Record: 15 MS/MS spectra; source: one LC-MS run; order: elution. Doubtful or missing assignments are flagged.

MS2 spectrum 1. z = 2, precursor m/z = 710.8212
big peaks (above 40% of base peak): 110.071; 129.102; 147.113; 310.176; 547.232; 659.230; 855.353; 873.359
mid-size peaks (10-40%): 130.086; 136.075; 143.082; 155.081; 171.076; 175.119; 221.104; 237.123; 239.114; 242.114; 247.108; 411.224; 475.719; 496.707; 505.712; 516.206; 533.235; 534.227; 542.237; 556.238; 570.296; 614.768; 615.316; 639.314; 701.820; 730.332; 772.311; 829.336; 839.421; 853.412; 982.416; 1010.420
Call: [+27.9949]-DDREDITHTYK (confidence 80%)
Precursor neutral mass: 1419.628 Da
Labelled peaks:
110.071  imm(H)
873.359  b7
659.230  b5
310.176  y2
147.113  y1
547.232  b9-H2O 2+
129.102  y1-H2O
855.353  b7-H2O
411.224  y3
130.086  y1-NH3
772.311  b6
1010.420  b8
556.238  b9 2+
505.712  b8 2+
239.114  internal TH
136.075  imm(Y)
639.314  y10 2+
516.206  internal DRED
701.820  precursor-H2O 2+
221.104  internal TH-H2O
496.707  b8-H2O 2+

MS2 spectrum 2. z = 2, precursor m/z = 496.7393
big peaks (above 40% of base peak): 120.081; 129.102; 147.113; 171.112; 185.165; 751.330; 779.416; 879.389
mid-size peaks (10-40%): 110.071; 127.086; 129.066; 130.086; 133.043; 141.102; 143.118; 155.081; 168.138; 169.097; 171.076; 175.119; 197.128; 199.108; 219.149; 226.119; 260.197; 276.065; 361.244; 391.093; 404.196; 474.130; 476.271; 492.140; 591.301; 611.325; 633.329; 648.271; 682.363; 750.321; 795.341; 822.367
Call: LGAC[+57.0215]N[+0.9840]DTLK (confidence 99%)
Monoisotopic mass: 991.4644 Da
Organism: Mus musculus
Precursor neutral mass: 991.464 Da
Labelled peaks:
879.389  y8
171.112  b2
751.330  y6
147.113  y1
129.102  y1-H2O
260.197  y2
822.367  y7
130.086  y1-NH3
591.301  y5
143.118  a2
476.271  y4
361.244  y3
391.093  internal C[+57.0215]N[+0.9840]D
492.140  internal C[+57.0215]N[+0.9840]DT
276.065  internal C[+57.0215]N[+0.9840]
133.043  imm(C(cam))
129.066  internal GA

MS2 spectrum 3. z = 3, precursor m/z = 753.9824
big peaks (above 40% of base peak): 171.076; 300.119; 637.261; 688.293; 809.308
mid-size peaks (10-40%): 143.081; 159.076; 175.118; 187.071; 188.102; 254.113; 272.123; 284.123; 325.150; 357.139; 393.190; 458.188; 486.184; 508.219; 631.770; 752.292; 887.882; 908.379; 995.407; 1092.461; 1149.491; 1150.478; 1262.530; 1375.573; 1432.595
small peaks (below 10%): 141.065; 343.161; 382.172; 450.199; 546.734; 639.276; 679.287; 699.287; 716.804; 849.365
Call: GEP[+15.9949]GEP[+15.9949]GTAGP[+15.9949]P[+15.9949]GPSVGDEDSMR (confidence 70%)
Precursor neutral mass: 2258.925 Da
Labelled peaks:
300.119  b3
809.308  y7
171.076  internal P[+15.9949]G
688.293  y13 2+
637.261  y5
393.190  y3
1262.530  y12
272.123  a3
143.081  internal P[+15.9949]G-CO
1092.461  y10
1149.491  y11
995.407  y9
908.379  y8
187.071  b2
486.184  b5
1375.573  y13
887.882  y18 2+
1432.595  y14
752.292  y6
159.076  a2
175.118  y1
458.188  a5
631.770  y12 2+
508.219  y4
284.123  internal GP[+15.9949]P[+15.9949]
357.139  b4
716.804  y14 2+
546.734  y10 2+
679.287  y13-H2O 2+
343.161  internal P[+15.9949]GTA

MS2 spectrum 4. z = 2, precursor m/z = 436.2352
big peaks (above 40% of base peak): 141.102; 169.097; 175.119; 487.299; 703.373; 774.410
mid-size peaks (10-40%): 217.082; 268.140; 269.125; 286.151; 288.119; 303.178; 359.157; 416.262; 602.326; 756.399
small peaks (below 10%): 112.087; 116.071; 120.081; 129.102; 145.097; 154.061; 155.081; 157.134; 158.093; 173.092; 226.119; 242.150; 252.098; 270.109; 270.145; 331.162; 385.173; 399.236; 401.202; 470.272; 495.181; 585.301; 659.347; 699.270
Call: PATDAIQR (confidence 99%)
Monoisotopic mass: 870.4559 Da
Precursor neutral mass: 870.456 Da
Labelled peaks:
141.102  a2
487.299  y4
774.410  y7
703.373  y6
175.119  y1
169.097  b2
286.151  y2-NH3
288.119  internal ATD
602.326  y5
359.157  internal ATDA
756.399  y7-H2O
217.082  internal TD
303.178  y2
416.262  y3
158.093  y1-NH3
270.109  internal ATD-H2O
242.150  a3
173.092  internal AT
145.097  internal AT-CO
155.081  internal AT-H2O
112.087  imm(R-NH3)
399.236  y3-NH3
385.173  b4
270.145  b3
401.202  internal TDAI
470.272  y4-NH3
585.301  y5-NH3

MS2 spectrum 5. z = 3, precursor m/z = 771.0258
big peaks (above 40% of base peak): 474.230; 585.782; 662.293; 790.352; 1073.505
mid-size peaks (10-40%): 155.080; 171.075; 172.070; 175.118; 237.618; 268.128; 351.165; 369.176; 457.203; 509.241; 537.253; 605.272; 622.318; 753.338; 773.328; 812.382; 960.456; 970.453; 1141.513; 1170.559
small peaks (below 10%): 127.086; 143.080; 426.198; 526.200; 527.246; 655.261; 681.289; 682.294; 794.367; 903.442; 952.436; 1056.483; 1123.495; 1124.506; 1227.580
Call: GNP[+15.9949]GPTGTIGDTGPP[+15.9949]GLQGMP[+15.9949]GER (confidence 35%)
Precursor neutral mass: 2310.056 Da
Labelled peaks:
1073.505  y10
662.293  y6
474.230  y4
790.352  y7
585.782  y11 2+
171.075  internal P[+15.9949]G
960.456  y9
1170.559  y11
457.203  y4-NH3
175.118  y1
773.328  y7-NH3
605.272  y5
537.253  y10 2+
268.128  internal P[+15.9949]GP
172.070  b2
369.176  internal P[+15.9949]GPT
155.080  internal GP
1141.513  b13
237.618  y4 2+
527.246  internal P[+15.9949]GPTGT
1227.580  y12
1056.483  y10-NH3
127.086  internal GP-CO
903.442  y8
143.080  internal P[+15.9949]G-CO
794.367  b9-NH3
1124.506  b13-H2O iso1
681.289  b8-NH3
426.198  internal P[+15.9949]GPTG
1123.495  b13-H2O

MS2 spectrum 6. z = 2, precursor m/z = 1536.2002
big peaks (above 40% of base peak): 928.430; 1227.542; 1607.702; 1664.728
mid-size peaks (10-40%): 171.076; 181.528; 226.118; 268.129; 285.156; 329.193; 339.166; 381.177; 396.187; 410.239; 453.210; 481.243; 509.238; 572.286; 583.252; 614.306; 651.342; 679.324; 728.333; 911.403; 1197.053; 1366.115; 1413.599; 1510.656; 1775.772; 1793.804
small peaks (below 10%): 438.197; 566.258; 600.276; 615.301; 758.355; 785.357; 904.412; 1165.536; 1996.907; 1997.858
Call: GP[+15.9949]P[+15.9949]GPAGAP[+15.9949]GPQGFQGNP[+15.9949]GEPGEPGVSGPMGPR (confidence 25%); GPP[+15.9949]GP[+15.9949]AGAP[+15.9949]GPQGFQGNP[+15.9949]GEPGEPGVSGPMGPR (confidence 5%)
The fragments leave the site open.
Precursor neutral mass: 3070.386 Da
Labelled peaks (best match):
509.238  b6
171.076  b2
1366.115  y29 2+
481.243  a6
329.193  y3
614.306  y6
438.197  b5
566.258  b7
904.412  b11

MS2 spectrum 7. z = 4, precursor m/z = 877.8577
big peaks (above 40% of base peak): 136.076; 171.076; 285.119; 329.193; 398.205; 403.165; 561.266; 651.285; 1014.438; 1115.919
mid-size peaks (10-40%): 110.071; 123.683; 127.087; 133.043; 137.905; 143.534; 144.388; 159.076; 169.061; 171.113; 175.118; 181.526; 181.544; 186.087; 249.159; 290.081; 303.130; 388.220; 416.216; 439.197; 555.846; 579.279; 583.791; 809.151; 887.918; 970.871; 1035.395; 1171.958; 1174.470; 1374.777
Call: TGSGLYLGQC[+57.0215]ELC[+57.0215]EC[+57.0215]N[-17.0265]GHSDLC[+57.0215]HPETGAC[+57.0215]SR (confidence 35%)
Precursor neutral mass: 3507.402 Da
Labelled peaks:
136.076  imm(Y)
651.285  y6
398.205  b5-H2O
1014.438  y9
561.266  b6-H2O
403.165  internal C[+57.0215]EL
285.119  b4-H2O
290.081  internal C[+57.0215]E
303.130  b4
186.087  internal GQ
579.279  b6
1174.470  y10
970.871  y17 2+
133.043  imm(C(cam))
388.220  a5
175.118  y1
416.216  b5
1171.958  y20 2+
159.076  b2
110.071  imm(H)
439.197  y8 2+
1035.395  y18 2+
171.113  internal GL

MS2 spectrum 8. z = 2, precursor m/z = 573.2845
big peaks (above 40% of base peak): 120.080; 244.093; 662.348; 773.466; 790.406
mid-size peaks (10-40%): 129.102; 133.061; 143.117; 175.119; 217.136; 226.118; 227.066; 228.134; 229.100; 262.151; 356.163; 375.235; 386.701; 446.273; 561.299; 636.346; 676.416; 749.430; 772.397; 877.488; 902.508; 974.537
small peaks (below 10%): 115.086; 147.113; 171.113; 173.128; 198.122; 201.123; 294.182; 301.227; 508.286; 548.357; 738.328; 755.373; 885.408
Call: C[+39.9949]IVQTDAISR (confidence 70%)
Precursor neutral mass: 1144.554 Da
Labelled peaks:
662.348  y6
790.406  y7
446.273  y4
561.299  y5
175.119  y1
262.151  y2
772.397  y7-H2O
375.235  y3
229.100  a2
386.701  y7-H2O 2+
356.163  b3

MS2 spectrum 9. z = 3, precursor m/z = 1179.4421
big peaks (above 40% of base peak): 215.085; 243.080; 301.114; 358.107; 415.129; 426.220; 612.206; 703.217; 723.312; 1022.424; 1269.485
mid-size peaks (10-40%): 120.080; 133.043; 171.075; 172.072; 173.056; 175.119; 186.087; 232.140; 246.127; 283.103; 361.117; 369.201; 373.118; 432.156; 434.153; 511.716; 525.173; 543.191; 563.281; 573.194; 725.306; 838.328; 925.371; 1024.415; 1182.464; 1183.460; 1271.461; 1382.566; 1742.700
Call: C[+39.9949]VDGQC[+57.0215]IC[+57.0215]EDGFTGPDC[+57.0215]AELSC[+57.0215]PSDC[+57.0215]HGHGR (confidence 75%)
Precursor neutral mass: 3535.304 Da
Labelled peaks:
1022.424  y9
723.312  y6
215.085  a2
426.220  y4
243.080  b2
301.114  internal DGQ
1269.485  y11
703.217  b6
415.129  b4
358.107  b3
232.140  y2
543.191  b5
133.043  imm(C(cam))
432.156  internal SC[+57.0215]PS
925.371  y8
563.281  y5
369.201  y3
173.056  internal DG
511.716  y9 2+
186.087  internal GQ
1382.566  y12
525.173  b5-H2O
373.118  internal PDC[+57.0215]
1182.464  y10
361.117  internal C[+57.0215]AE
175.119  y1
1742.700  y15
434.153  internal C[+57.0215]IC[+57.0215]
573.194  internal PDC[+57.0215]AE
120.080  imm(F)

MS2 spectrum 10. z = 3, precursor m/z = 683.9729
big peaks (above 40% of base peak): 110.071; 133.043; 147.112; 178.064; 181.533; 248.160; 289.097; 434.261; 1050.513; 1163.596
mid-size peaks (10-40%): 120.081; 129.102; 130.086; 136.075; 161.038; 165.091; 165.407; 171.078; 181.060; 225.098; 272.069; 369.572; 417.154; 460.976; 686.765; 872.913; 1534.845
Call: C[+57.0215]QQN[+0.9840]MSHLEENMLSVTK (confidence 85%)
Monoisotopic mass: 2048.8965 Da
Organism: Mus musculus
Precursor neutral mass: 2048.897 Da
Labelled peaks:
248.160  y2
133.043  a1
1050.513  y9
110.071  imm(H)
434.261  y4
147.112  y1
289.097  b2
1163.596  y10
129.102  y1-H2O
272.069  b2-NH3
686.765  b11 2+
417.154  b3
130.086  y1-NH3
225.098  internal SH

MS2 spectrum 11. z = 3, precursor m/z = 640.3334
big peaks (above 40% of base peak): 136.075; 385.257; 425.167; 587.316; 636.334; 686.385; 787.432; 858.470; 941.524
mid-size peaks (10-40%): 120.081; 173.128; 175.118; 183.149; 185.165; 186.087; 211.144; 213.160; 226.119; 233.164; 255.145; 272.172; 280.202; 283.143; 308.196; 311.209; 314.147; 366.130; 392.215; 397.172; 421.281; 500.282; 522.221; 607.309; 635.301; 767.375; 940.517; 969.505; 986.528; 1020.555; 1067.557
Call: EES[-18.0106]PPLIGQQATVSDIPR (confidence 45%); EE[-18.0106]SPPLIGQQATVSDIPR (confidence 20%); E[-18.0106]ESPPLIGQQATVSDIPR (confidence 20%)
The fragments leave the site open.
Precursor neutral mass: 1917.978 Da
Labelled peaks (best match):
587.316  y5
787.432  y7
385.257  y3
686.385  y6
858.470  y8
425.167  b4
272.172  y2
186.087  internal GQ
175.118  y1
255.145  y2-NH3
421.281  internal PPLI
211.144  internal PL
522.221  b5
607.309  a6
397.172  a4
183.149  internal PL-CO
500.282  y4
986.528  y9
314.147  internal GQQ
308.196  internal PPL
969.505  y9-NH3
635.301  b6

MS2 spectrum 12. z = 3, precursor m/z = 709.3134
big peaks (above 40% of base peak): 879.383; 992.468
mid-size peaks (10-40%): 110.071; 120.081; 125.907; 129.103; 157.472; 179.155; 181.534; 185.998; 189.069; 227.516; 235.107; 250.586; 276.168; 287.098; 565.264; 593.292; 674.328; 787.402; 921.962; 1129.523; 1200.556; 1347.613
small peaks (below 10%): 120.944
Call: MGNDFDVFAHIGNDTSETR (confidence 90%)
Monoisotopic mass: 2124.9171 Da
Organism: Mus musculus
Precursor neutral mass: 2124.918 Da
Labelled peaks:
879.383  y8
992.468  y9
593.292  y5
1200.556  y11
565.264  y10 2+
1129.523  y10
1347.613  y12
189.069  b2
276.168  y2
120.081  imm(F)
110.071  imm(H)
287.098  internal GND
674.328  y12 2+

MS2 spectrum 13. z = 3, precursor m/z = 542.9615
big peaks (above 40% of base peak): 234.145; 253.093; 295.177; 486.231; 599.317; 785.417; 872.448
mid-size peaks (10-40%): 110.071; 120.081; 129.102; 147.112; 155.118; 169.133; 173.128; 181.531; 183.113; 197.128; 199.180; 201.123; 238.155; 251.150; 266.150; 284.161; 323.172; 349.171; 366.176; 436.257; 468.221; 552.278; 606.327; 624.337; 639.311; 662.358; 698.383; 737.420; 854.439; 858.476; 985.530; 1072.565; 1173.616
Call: GT[-18.0106]TVITSLSSVLHDSK (confidence 50%); GTT[-18.0106]VITSLSSVLHDSK (confidence 35%)
The fragments leave the site open.
Organism: Mus musculus
Precursor neutral mass: 1625.863 Da
Labelled peaks (best match):
872.448  y8
599.317  y5
486.231  y4
234.145  y2
785.417  y7
253.093  internal HD
624.337  b7-H2O
698.383  y6
129.102  y1-H2O
349.171  y3
183.113  internal TV-H2O
284.161  internal T[-18.0106]TV
110.071  imm(H)
366.176  internal LHD
323.172  b4-H2O
173.128  internal TV-CO
985.530  y9
201.123  internal TV
266.150  internal T[-18.0106]TV-H2O
1072.565  y10
147.112  y1
251.150  internal LH
737.420  b8-H2O
436.257  b5-H2O
854.439  y8-H2O
468.221  y4-H2O
1173.616  y11

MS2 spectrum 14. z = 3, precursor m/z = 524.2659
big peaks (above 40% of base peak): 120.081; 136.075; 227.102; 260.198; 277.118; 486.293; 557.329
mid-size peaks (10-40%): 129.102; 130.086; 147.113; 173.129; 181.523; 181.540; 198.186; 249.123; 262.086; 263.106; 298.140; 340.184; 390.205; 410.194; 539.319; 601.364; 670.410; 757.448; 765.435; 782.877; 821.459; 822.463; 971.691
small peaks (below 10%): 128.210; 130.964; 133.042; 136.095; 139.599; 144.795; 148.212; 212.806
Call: FELTC[+57.0215]YSLAPQ[+0.9840]IK (confidence 98%)
Monoisotopic mass: 1569.7749 Da
Organism: Mus musculus
Precursor neutral mass: 1569.776 Da
Labelled peaks:
136.075  imm(Y)
486.293  y4
120.081  imm(F)
260.198  y2
277.118  b2
227.102  internal PQ[+0.9840]
557.329  y5
249.123  a2
757.448  y7
670.410  y6
147.113  y1
298.140  internal APQ[+0.9840]
129.102  y1-H2O
390.205  b3
130.086  y1-NH3
262.086  internal TC[+57.0215]
133.042  imm(C(cam))

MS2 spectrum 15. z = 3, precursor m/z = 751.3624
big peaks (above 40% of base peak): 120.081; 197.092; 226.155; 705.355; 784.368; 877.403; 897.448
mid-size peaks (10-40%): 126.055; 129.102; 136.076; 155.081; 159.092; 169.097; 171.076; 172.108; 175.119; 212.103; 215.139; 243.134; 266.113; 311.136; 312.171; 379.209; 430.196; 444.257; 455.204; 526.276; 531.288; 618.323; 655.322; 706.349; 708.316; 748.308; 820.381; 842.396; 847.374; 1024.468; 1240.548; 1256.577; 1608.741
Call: IEEGSKPEDVDGVLEEFGFR (confidence 90%)
Monoisotopic mass: 2251.0645 Da
Organism: Mus musculus
Precursor neutral mass: 2251.065 Da
Labelled peaks:
120.081  imm(F)
897.448  y7
784.368  y6
215.139  a2
655.322  y5
243.134  b2
175.119  y1
526.276  y4
1608.741  y14
379.209  y3
1256.577  b12

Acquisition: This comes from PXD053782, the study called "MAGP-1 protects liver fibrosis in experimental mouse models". The sample was prepared from Mus musculus. Sample details: material: liver extracellular matrix scaffold; genotype: wild type (Mfap2+/+ littermate); treatment: carbon tetrachloride (CCl4) injection; time: 8 weeks of CCl4; extract: decellularized insoluble matrix, in-solution digest. Digestion enzyme: trypsin. The peptide ions were fragmented by HCD; the mass spectrometer was LTQ Orbitrap Elite.